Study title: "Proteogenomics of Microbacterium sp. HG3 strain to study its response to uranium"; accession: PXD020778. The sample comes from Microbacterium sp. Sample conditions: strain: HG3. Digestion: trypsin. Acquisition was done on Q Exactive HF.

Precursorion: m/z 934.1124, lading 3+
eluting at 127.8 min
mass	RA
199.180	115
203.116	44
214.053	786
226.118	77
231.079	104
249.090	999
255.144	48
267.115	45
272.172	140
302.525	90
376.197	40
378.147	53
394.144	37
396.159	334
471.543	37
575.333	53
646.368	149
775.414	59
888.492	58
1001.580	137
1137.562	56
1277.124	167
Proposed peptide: TM[+15.9949]FMDLETLEWRDDILEAFGVPR (confidence 0.90)
Modified residues: oxidation on M2
Elemental formula: C125H190N30O39S2
Calculated mass: 2799.3248 Da
Precursor mass error: -3.4 ppm
Explained intensity: 61%
Bonds covered: 9 of 22
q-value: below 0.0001
Precursor neutral mass: 2799.315 Da
Labelled peaks: 231.079 (b2-H2O), 249.090 (b2), 255.144 (y2-NH3), 272.172 (y2), 378.147 (b3-H2O), 394.144 (internal FMD), 396.159 (b3), 575.333 (y5), 646.368 (y6), 775.414 (y7), 888.492 (y8), 1001.580 (y9), 1137.562 (y19++)